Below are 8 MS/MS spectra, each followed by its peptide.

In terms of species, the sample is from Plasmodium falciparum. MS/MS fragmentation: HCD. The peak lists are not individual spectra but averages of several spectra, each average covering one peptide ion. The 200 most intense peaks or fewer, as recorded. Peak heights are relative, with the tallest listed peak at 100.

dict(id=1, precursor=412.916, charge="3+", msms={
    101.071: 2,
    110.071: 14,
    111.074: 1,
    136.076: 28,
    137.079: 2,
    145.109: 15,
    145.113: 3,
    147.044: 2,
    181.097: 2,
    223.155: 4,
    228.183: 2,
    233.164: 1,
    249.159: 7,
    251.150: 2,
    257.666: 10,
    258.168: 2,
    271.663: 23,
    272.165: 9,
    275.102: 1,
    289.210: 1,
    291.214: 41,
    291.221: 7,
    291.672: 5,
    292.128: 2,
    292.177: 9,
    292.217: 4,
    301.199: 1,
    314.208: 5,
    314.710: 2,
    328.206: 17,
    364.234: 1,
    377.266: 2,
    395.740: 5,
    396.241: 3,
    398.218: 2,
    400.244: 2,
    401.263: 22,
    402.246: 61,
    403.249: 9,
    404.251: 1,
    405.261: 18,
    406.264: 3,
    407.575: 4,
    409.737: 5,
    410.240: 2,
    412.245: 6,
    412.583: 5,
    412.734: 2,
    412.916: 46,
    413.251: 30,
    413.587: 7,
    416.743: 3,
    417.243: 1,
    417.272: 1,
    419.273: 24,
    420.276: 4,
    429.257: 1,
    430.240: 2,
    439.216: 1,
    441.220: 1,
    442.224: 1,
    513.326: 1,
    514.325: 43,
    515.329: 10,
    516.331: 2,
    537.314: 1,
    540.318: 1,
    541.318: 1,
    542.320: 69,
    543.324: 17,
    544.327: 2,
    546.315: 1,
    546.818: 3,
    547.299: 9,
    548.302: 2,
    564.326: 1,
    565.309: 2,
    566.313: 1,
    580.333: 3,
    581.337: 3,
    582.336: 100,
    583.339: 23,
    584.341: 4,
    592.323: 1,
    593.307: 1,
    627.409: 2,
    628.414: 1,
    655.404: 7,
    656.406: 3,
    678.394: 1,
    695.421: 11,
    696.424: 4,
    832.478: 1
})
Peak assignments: y3 = 582.34 | b3 = 542.32 | y2-NH3 = 402.25 | precursor^3 = 412.92 | a3 = 514.33 | y1 = 291.21 | precursor^3 M+1 = 413.25 | immonium Y = 136.08 | y2 = 419.27 | y3 M+1 = 583.34 | b3^2 = 271.66 | y2-H2O = 401.26 | b2 = 405.26 | b3 M+1 = 543.32 | b4^2 = 328.21 | tag ion = 145.11 | immonium H = 110.07 | y4 = 695.42 | a3 M+1 = 515.33 | y2-NH3 M+1 = 403.25 | b1 = 292.18 | b3^2 M+1 = 272.17 | b4 = 655.40 | precursor^3 M+2 = 413.59 | y3^2 = 291.67 | b5^2 = 409.74 | internal-LH-CO = 223.16 | y4 M+1 = 696.42 | y3 M+2 = 584.34 | y2 M+1 = 420.28 | y5^2 = 416.74 | b4 M+1 = 656.41 | b2 M+1 = 406.26 | immonium Q = 101.07 | internal-LH = 251.15 | b5^2 M+1 = 410.24 | y3-NH3 = 565.31 | immonium Y M+1 = 137.08 | a3 M+2 = 516.33 | a4 = 627.41 | b3 M+2 = 544.33 | a2 = 377.27 | internal-YQ = 292.13 | y2-NH3 M+2 = 404.25 | y5^2 M+1 = 417.24 | y3-H2O = 564.33 | immonium H M+1 = 111.07 | y4-NH3 = 678.39 | a4 M+1 = 628.41 | y3-NH3 M+1 = 566.31 | internal-LHI = 364.23 | y5 = 832.48
Best candidate: (itraq4)-FLHIYQK(itraq4)
How sure: very high
Modified residues: an iTRAQ 4-plex tag on the N-terminus and an iTRAQ 4-plex tag on K7 | Chemical formula: C55[13C]6H93N13[15N]2O12 | Backbone bonds with an ion: 6 of 6

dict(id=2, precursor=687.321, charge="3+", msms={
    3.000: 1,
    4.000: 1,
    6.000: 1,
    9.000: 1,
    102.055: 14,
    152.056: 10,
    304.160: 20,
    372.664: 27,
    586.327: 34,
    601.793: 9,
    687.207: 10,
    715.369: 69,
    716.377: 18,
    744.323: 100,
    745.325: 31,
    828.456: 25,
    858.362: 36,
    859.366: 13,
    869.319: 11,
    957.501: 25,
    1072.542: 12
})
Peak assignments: y6 = 744.32 | b5 = 715.37 | y7 = 858.36 | b4 = 586.33 | y6 M+1 = 745.33 | y6^2 = 372.66 | b6 = 828.46 | b7 = 957.50 | y2 = 304.16 | b5 M+1 = 716.38 | immonium E = 102.06 | y7 M+1 = 859.37
Best candidate: (itraq4)-DINVELENMNPNNDER
How sure: high
Modified residues: an iTRAQ 4-plex tag on the N-terminus | Chemical formula: C80[13C]3H134N25[15N]O33S | Backbone bonds with an ion: 7 of 15

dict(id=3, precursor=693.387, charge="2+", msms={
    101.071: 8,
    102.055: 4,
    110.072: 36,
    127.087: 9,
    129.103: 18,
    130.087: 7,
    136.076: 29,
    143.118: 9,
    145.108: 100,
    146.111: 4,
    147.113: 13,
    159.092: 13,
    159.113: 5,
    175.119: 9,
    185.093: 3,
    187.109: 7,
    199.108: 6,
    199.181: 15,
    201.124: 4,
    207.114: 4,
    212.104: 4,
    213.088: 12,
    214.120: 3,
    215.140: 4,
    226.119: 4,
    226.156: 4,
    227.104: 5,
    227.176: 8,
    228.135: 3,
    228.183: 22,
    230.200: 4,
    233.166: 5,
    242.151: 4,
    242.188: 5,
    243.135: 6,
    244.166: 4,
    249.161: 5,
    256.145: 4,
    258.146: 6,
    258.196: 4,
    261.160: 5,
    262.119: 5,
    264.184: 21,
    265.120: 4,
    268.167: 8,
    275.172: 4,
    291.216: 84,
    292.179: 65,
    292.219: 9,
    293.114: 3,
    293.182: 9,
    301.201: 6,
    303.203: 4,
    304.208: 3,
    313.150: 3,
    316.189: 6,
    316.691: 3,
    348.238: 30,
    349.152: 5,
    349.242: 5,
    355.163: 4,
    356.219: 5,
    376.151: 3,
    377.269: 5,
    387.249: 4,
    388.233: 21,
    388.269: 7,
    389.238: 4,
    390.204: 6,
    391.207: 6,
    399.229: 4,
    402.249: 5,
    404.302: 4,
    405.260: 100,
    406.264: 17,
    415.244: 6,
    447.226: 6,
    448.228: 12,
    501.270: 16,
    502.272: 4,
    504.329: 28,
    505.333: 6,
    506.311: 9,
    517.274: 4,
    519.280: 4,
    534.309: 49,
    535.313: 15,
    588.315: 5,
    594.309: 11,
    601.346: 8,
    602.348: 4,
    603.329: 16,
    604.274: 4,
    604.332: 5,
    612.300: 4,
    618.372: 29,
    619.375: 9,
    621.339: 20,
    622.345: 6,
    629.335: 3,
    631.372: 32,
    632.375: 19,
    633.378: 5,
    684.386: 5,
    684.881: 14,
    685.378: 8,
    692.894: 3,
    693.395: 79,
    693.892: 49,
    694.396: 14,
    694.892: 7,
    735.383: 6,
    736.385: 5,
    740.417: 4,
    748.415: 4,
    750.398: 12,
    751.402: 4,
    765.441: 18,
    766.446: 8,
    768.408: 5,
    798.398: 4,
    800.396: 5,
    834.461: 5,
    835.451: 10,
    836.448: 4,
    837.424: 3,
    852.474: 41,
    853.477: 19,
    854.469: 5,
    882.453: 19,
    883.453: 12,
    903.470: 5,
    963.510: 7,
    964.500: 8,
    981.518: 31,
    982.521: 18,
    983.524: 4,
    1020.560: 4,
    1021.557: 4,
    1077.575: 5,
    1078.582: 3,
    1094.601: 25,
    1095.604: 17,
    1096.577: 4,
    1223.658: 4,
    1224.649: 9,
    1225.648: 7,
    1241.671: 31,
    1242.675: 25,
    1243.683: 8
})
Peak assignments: tag ion = 145.11 | b2 = 405.26 | y1 = 291.22 | precursor^2 = 693.40 | b1 = 292.18 | b3 = 534.31 | precursor^2 M+1 = 693.89 | y6 = 852.47 | b7 = 981.52 | y4 = 618.37 | y3 = 504.33 | y8 = 1094.60 | y2-NH3 = 388.23 | a1 = 264.18 | b4 = 621.34 | b6 = 882.45 | y6 M+1 = 853.48 | y5 = 765.44 | b7 M+1 = 982.52 | b2 M+1 = 406.26 | y8 M+1 = 1095.60 | b4-H2O = 603.33 | b3 M+1 = 535.31 | precursor^2 M+2 = 694.40 | precursor-NH3^2 = 684.88 | b6 M+1 = 883.45 | internal-SFNV = 448.23 | b5-H2O = 750.40 | y6-NH3 = 835.45 | a3 = 506.31 | b1 M+1 = 293.18 | y4 M+1 = 619.38 | y1 M+1 = 292.22 | b7-NH3 = 964.50 | y5 M+1 = 766.45 | precursor-NH3^2 M+1 = 685.38 | y4-NH3 = 601.35 | b7-H2O = 963.51 | precursor^2 M+3 = 694.89 | internal-LE = 243.14 | y3 M+1 = 505.33 | b4 M+1 = 622.35 | internal-FN = 262.12 | precursor-H2O^2 = 684.39 | a6 = 854.47 | b5 = 768.41 | b4-H2O M+1 = 604.33 | internal-SFN = 349.15 | y6-H2O = 834.46 | a2 = 377.27 | a5 = 740.42 | b5-H2O M+1 = 751.40 | y4-NH3 M+1 = 602.35 | y2-NH3 M+1 = 389.24 | b7 M+2 = 983.52 | immonium E = 102.06 | internal-LE-CO = 215.14 | y6-NH3 M+1 = 836.45 | tag ion M+1 = 146.11 | y5-NH3 = 748.42 | b2-H2O = 387.25 | internal-NV = 214.12
Best candidate: (itraq4)-FLESFNVNK(itraq4)
How sure: very high
Modified residues: an iTRAQ 4-plex tag on the N-terminus and an iTRAQ 4-plex tag on K9 | Chemical formula: C59[13C]6H100N14[15N]2O17 | Backbone bonds with an ion: 8 of 8

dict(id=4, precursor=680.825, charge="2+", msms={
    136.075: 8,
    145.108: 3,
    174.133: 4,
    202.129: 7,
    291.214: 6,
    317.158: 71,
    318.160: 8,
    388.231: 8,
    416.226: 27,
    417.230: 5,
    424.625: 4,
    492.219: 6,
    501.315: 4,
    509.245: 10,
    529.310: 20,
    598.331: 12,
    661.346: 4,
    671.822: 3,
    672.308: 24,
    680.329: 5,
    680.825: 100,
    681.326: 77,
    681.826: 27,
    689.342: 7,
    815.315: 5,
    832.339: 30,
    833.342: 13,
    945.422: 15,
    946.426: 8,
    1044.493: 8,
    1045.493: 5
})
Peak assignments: precursor^2 = 680.83 | precursor^2 M+1 = 681.33 | b2 = 317.16 | y6 = 832.34 | b3 = 416.23 | precursor^2 M+2 = 681.83 | y5 = 672.31 | b4 = 529.31 | y7 = 945.42 | y6 M+1 = 833.34 | y4 = 509.25 | a3 = 388.23 | y8 = 1044.49 | b2 M+1 = 318.16 | y7 M+1 = 946.43 | immonium Y = 136.08 | b5 = 689.34 | b1 = 202.13 | y4-NH3 = 492.22 | y6-NH3 = 815.32 | b3 M+1 = 417.23 | y8 M+1 = 1045.49 | a4 = 501.32 | a1 = 174.13 | a5 = 661.35 | precursor-H2O^2 = 671.82 | tag ion = 145.11
Best candidate: (itraq4)-GDVIC(cam)YYGNR
How sure: very high
Modified residues: an iTRAQ 4-plex tag on the N-terminus and carbamidomethylation on C5 | Chemical formula: C56[13C]3H89N16[15N]O18S | Backbone bonds with an ion: 6 of 9

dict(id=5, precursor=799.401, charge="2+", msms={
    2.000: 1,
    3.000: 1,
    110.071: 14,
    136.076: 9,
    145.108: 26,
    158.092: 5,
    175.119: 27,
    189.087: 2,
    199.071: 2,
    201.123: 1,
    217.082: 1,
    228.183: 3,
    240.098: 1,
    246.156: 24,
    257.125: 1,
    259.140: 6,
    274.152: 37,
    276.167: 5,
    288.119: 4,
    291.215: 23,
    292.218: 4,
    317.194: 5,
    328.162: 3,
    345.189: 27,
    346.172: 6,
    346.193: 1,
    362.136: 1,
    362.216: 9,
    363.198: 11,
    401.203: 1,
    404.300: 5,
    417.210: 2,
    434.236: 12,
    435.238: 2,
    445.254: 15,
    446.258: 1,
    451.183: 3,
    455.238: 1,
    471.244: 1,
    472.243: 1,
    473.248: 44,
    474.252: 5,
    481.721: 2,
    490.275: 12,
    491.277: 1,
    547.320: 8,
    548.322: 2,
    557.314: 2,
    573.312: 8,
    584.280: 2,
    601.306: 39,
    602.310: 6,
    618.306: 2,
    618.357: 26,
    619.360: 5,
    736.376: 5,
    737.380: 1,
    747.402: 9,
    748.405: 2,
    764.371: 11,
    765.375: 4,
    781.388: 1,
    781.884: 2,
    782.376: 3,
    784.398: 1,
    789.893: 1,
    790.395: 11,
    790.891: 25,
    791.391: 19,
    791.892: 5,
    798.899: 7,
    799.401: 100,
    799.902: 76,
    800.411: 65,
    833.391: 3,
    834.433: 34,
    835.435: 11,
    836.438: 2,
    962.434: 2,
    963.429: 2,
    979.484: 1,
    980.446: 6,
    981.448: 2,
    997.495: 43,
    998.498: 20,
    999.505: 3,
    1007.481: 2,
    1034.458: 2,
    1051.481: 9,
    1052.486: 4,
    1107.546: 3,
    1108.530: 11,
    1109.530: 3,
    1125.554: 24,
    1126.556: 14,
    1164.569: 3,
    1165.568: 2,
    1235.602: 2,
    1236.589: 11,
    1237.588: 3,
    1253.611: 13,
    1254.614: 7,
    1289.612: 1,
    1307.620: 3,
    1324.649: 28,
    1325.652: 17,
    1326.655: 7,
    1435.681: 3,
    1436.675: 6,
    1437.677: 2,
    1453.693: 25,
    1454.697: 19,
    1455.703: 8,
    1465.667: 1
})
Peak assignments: precursor^2 = 799.40 | precursor^2 M+1 = 799.90 | precursor^2 M+2 = 800.41 | b3 = 473.25 | y9 = 997.50 | b4 = 601.31 | b1 = 274.15 | y8 = 834.43 | y12 = 1324.65 | b2 = 345.19 | y1 = 175.12 | y6 = 618.36 | tag ion = 145.11 | precursor-NH3^2 = 790.89 | a1 = 246.16 | y10 = 1125.55 | y9 M+1 = 998.50 | precursor-NH3^2 M+1 = 791.39 | y12 M+1 = 1325.65 | a3 = 445.25 | y10 M+1 = 1126.56 | y11 = 1253.61 | y4 = 434.24 | b5 = 764.37 | y11-NH3 = 1236.59 | y8 M+1 = 835.44 | y3 = 363.20 | precursor-H2O^2 = 790.40 | y10-NH3 = 1108.53 | immonium Y = 136.08 | b8 = 1051.48 | y7 = 747.40 | a4 = 573.31 | y5 = 547.32 | y12 M+2 = 1326.66 | y11 M+1 = 1254.61 | b4 M+1 = 602.31 | b7 = 980.45 | y2-NH3 = 259.14 | y3-NH3 = 346.17 | a2 = 317.19 | precursor-NH3^2 M+2 = 791.89 | a5 = 736.38 | y1-NH3 = 158.09 | b3 M+1 = 474.25 | y6 M+1 = 619.36 | y2 = 276.17 | b8 M+1 = 1052.49 | internal-SEA = 288.12 | b5 M+1 = 765.38 | b9 = 1164.57 | y11-NH3 M+1 = 1237.59 | y9 M+2 = 999.51 | y10-NH3 M+1 = 1109.53 | internal-AQQ = 328.16 | y10-H2O = 1107.55 | b6-H2O = 833.39 | y12-NH3 = 1307.62 | internal-YSEA = 451.18 | b10 = 1235.60 | y7 M+1 = 748.41 | b7-H2O = 962.43 | b7 M+1 = 981.45 | y4-NH3 = 417.21 | internal-ST = 189.09 | y8 M+2 = 836.44 | b7-H2O M+1 = 963.43 | b4-NH3 = 584.28 | y4 M+1 = 435.24 | b8-NH3 = 1034.46 | internal-SE-H2O = 199.07 | y5 M+1 = 548.32 | b9 M+1 = 1165.57 | y11-H2O^2 = 618.31 | b2 M+1 = 346.19 | internal-SE = 217.08 | a5 M+1 = 737.38 | y9-H2O = 979.48 | internal-SEAL = 401.20 | a3 M+1 = 446.26 | internal-QQ = 257.13 | b3-H2O = 455.24
Best candidate: (itraq4)-EAQQYSEALASTR
How sure: very high
Modified residues: an iTRAQ 4-plex tag on the N-terminus | Chemical formula: C64[13C]3H108N19[15N]O25 | Backbone bonds with an ion: 12 of 12

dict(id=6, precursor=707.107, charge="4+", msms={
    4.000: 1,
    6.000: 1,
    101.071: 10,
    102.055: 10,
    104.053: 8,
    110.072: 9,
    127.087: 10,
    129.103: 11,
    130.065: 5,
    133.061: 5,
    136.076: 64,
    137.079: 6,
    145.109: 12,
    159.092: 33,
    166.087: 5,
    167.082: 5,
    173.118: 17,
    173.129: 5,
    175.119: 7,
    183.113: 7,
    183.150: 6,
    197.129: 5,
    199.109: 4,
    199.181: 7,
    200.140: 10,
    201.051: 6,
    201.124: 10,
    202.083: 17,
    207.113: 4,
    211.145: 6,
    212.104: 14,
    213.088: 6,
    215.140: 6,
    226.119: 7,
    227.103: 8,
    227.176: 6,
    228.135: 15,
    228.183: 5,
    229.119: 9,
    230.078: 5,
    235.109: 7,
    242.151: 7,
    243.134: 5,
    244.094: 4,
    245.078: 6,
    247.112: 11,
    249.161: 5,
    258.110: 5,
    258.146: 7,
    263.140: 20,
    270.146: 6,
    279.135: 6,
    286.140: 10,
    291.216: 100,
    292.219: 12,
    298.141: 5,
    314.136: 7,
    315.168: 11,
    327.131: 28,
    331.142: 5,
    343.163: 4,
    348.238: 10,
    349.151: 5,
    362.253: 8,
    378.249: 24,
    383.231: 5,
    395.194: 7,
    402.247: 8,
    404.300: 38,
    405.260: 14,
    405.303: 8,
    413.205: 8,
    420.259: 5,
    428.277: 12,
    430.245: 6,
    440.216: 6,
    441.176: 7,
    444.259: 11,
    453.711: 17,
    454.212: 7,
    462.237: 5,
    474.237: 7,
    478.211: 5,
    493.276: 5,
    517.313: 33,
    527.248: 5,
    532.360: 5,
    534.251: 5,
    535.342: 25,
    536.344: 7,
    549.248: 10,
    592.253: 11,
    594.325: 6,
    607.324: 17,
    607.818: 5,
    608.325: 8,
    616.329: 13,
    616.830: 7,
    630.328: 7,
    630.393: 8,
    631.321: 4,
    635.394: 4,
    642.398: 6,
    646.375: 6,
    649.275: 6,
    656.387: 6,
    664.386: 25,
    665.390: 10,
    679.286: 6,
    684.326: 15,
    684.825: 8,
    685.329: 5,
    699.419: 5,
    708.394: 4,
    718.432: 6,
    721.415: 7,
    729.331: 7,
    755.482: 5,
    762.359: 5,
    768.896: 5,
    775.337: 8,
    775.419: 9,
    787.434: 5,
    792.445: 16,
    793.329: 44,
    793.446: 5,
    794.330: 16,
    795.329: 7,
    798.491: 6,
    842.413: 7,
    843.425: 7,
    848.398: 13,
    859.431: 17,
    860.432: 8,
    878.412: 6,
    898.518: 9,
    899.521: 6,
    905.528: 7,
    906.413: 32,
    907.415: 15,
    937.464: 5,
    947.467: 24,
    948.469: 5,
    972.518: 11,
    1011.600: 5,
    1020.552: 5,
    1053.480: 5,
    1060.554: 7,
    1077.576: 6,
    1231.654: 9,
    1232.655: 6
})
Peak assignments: y1 = 291.22 | b6 = 793.33 | y2 = 404.30 | b7 = 906.41 | internal-PND = 327.13 | y4 = 664.39 | y3 = 535.34 | y9-H2O^2 = 607.32 | b6 M+1 = 794.33 | y5 = 792.45 | b7 M+1 = 907.42 | y9^2 = 616.33 | y1 M+1 = 292.22 | tag ion = 145.11 | b4 = 592.25 | internal-SNL = 315.17 | y6-H2O^2 = 444.26 | immonium Q = 101.07 | immonium E = 102.06 | y4 M+1 = 665.39 | y5-NH3 = 775.42 | y9 = 1231.65 | immonium M = 104.05 | y2 M+1 = 405.30 | y9^2 M+1 = 616.83 | b7-CH4SO M+1 = 843.43 | internal-NPND = 441.18 | b6-CH4SO = 729.33 | b6 M+2 = 795.33 | b7-CH4SO = 842.41 | y6 = 905.53 | y3 M+1 = 536.34 | a7 = 878.41 | y9 M+1 = 1232.66 | internal-PNDL = 440.22 | b5 = 679.29 | y4-H2O = 646.38 | internal-FSN-H2O = 331.14 | b3 = 478.21 | y7 = 1020.55 | internal-SNLF = 462.24 | internal-FSN = 349.15 | b8 = 1053.48 | y5 M+1 = 793.45 | y9-NH3^2 = 607.82 | internal-NDL = 343.16
Best candidate: (itraq4)-AM(ox)DNSNLFSNLINPNDLQEMIK(itraq4)
How sure: very high
Modified residues: an iTRAQ 4-plex tag on the N-terminus, oxidation on M2 and an iTRAQ 4-plex tag on K22 | Chemical formula: C115[13C]6H197N31[15N]2O40S2 | Backbone bonds with an ion: 14 of 21

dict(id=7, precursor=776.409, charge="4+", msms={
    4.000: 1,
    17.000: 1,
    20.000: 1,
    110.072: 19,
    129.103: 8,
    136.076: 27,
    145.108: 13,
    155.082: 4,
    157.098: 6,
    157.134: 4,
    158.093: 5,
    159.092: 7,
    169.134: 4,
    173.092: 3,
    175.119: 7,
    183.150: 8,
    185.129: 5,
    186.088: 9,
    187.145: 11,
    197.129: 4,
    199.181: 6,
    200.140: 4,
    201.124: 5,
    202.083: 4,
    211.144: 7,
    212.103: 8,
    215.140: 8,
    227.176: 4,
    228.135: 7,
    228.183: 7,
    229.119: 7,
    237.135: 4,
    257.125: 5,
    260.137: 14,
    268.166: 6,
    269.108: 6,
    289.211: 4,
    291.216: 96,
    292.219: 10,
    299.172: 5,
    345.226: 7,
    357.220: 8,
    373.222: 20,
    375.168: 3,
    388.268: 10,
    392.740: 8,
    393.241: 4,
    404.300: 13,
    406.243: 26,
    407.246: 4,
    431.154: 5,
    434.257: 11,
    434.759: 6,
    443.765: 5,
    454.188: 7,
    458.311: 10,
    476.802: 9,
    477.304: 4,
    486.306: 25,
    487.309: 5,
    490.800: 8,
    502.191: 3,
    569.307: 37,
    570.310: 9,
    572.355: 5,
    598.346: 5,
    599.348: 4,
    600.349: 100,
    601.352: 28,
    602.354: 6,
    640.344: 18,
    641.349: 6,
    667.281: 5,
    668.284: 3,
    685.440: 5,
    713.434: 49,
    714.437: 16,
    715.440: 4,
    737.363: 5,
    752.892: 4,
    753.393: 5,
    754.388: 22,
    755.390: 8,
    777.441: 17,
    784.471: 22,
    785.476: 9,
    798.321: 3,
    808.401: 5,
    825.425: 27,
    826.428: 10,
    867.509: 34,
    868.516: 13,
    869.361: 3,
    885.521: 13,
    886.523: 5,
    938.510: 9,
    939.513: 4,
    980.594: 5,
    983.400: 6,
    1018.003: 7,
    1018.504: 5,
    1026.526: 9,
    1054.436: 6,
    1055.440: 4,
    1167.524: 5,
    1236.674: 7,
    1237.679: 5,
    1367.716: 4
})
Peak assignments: b4 = 600.35 | y1 = 291.22 | b5 = 713.43 | y3 = 569.31 | b7-H2O = 867.51 | b4 M+1 = 601.35 | immonium Y = 136.08 | y6 = 825.43 | y2 = 406.24 | b3 = 486.31 | b6 = 784.47 | y5 = 754.39 | b2 = 373.22 | immonium H = 110.07 | y4 = 640.34 | b5 M+1 = 714.44 | b1 = 260.14 | tag ion = 145.11 | b7-H2O M+1 = 868.52 | b7 = 885.52 | internal-TI-CO = 187.15 | y6 M+1 = 826.43 | y1 M+1 = 292.22 | a3 = 458.31 | internal-GQ = 186.09 | y7 = 938.51 | y3 M+1 = 570.31 | b6 M+1 = 785.48 | b18^2 = 1026.53 | internal-TI = 215.14 | internal-ATIA = 357.22 | y5 M+1 = 755.39 | y10 = 1236.67 | internal-LN = 228.14 | a2 = 345.23 | b18-NH3^2 = 1018.00 | internal-HMGQ = 454.19 | internal-HM = 269.11 | b4 M+2 = 602.35 | y4 M+1 = 641.35 | internal-IL-CO = 199.18 | b7 M+1 = 886.52 | b3 M+1 = 487.31 | a5 = 685.44 | b18-NH3^2 M+1 = 1018.50 | a4 = 572.36 | internal-IA = 185.13 | y12^2 M+1 = 753.39 | internal-GQ-CO = 158.09 | internal-NIA = 299.17 | b8-H2O = 980.59 | y10 M+1 = 1237.68 | internal-ANA = 257.13 | y5-NH3 = 737.36 | y6-NH3 = 808.40 | internal-SNND = 431.15 | internal-VH = 237.14 | y7 M+1 = 939.51 | internal-IL = 227.18 | internal-TI-H2O = 197.13 | y2 M+1 = 407.25 | internal-AT-H2O = 155.08 | internal-IA-CO = 157.13 | y12^2 = 752.89 | y11 = 1367.72 | internal-SN = 202.08 | b5 M+2 = 715.44 | internal-LN-CO = 200.14 | internal-AT = 173.09
Best candidate: (itraq4)-DILNIATIASNNDVHMGQIIANAYDK(itraq4)
How sure: very high
Modified residues: an iTRAQ 4-plex tag on the N-terminus and an iTRAQ 4-plex tag on K26 | Chemical formula: C129[13C]6H220N36[15N]2O43S | Backbone bonds with an ion: 18 of 25

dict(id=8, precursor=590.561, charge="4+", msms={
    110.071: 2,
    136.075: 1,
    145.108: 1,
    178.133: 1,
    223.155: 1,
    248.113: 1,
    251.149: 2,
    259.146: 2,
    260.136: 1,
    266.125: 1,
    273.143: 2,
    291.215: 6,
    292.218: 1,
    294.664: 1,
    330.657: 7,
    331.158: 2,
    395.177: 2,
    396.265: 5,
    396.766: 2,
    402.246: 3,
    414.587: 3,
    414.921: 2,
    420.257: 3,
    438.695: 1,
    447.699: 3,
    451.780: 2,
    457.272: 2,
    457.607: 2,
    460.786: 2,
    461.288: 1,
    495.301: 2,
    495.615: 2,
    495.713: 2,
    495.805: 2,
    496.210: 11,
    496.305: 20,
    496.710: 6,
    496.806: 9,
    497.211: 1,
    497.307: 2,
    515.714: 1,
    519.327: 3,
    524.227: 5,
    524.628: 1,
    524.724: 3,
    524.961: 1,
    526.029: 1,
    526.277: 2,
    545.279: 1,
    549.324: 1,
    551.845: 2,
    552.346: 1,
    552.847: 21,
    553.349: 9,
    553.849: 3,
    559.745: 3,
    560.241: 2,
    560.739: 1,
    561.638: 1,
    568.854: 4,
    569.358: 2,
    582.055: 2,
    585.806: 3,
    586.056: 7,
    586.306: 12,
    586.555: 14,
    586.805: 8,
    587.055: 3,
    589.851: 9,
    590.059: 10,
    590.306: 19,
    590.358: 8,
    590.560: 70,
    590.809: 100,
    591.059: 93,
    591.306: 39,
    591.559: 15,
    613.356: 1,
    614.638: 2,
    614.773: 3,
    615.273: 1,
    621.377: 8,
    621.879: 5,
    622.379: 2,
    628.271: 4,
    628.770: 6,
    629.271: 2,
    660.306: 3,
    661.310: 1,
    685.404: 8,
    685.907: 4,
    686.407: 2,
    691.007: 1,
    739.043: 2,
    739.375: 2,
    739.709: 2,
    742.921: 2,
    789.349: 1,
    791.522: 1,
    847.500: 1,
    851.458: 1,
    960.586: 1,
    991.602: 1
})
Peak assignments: precursor^4 M+1 = 590.81 | precursor^4 M+2 = 591.06 | precursor^4 = 590.56 | precursor^4 M+3 = 591.31 | y7^2 = 552.85 | y6^2 = 496.31 | precursor-NH3^4 M+1 = 586.56 | precursor-NH3^4 = 586.31 | y6^2 M+1 = 496.81 | y7^2 M+1 = 553.35 | precursor-NH3^4 M+2 = 586.81 | y8^2 = 621.38 | y10^2 = 685.40 | b4^2 = 330.66 | precursor-H2O^4 = 586.06 | y1 = 291.22 | b10^2 M+1 = 628.77 | b8^2 = 524.23 | y4^2 = 396.27 | y8^2 M+1 = 621.88 | y10^2 M+1 = 685.91 | b10^2 = 628.27 | b4 = 660.31 | b9^2 = 559.75 | y3 = 519.33 | y2-H2O = 402.25 | b8^2 M+1 = 524.72 | y7^2 M+2 = 553.85 | y8^3 = 414.59 | precursor-NH3^4 M+3 = 587.06 | y2 = 420.26 | y10^3 = 457.27 | b10^2 M+2 = 629.27 | b7^2 = 495.71 | b9^2 M+1 = 560.24 | b4^2 M+1 = 331.16 | y8^3 M+1 = 414.92 | y5^2 = 460.79 | immonium H = 110.07 | y6^2 M+2 = 497.31 | y10^2 M+2 = 686.41 | y4^2 M+1 = 396.77 | y10^3 M+1 = 457.61 | b3^2 = 273.14 | y8^2 M+2 = 622.38 | y5-H2O^2 = 451.78 | internal-HL = 251.15 | b5^2 = 395.18 | b5 = 789.35 | b6^2 = 438.70 | y6 = 991.60 | b4 M+1 = 661.31 | tag ion = 145.11 | b8-NH3^2 = 515.71 | b9^2 M+2 = 560.74 | b3 = 545.28 | y4 = 791.52 | b1 = 260.14 | y5^2 M+1 = 461.29 | internal-GAH = 266.13 | internal-HL-CO = 223.16 | y1 M+1 = 292.22
Best candidate: (itraq4)-DREDESNGAHLAEK(itraq4)VEK(itraq4)
How sure: very high
Modified residues: an iTRAQ 4-plex tag on the N-terminus, an iTRAQ 4-plex tag on K14 and an iTRAQ 4-plex tag on K17 | Chemical formula: C90[13C]9H163N28[15N]3O35 | Backbone bonds with an ion: 15 of 16